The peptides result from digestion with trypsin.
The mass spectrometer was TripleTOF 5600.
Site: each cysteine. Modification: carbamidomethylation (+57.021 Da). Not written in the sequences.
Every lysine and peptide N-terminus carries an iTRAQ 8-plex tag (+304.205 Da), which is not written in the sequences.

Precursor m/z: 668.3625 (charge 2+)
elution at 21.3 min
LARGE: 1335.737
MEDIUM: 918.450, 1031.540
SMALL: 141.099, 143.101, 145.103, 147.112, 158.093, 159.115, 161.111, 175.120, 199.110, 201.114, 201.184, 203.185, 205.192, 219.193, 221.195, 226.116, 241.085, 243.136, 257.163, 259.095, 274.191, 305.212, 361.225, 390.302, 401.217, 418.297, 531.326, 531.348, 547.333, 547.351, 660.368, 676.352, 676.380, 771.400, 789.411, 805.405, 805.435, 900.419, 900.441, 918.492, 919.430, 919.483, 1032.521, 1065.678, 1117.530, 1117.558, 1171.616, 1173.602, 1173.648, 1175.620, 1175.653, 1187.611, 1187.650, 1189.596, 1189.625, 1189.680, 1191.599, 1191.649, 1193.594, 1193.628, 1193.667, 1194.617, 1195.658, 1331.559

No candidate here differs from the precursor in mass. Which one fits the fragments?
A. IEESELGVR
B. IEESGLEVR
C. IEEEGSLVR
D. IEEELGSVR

D
Matching b and y ions: 8 for A, 8 for B, 10 for C and 12 for D.

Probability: 0.99
Explained peaks: 158.093 = y1-NH3 | 175.120 = y1 | 201.114 = y4-NH3++ | 257.163 = y2-NH3 | 274.191 = y2 | 305.212 = intact tag | 361.225 = y3 | 390.302 = a1 | 401.217 = y4-NH3 | 418.297 = b1 | 531.326 = y5 | 547.333 = b2 | 660.368 = y6 | 676.380 = b3 | 771.400 = y7-H2O | 789.411 = y7 | 805.435 = b4 | 900.441 = y8-H2O | 918.450 = y8 | 918.492 = b5 | 1335.737 = precursor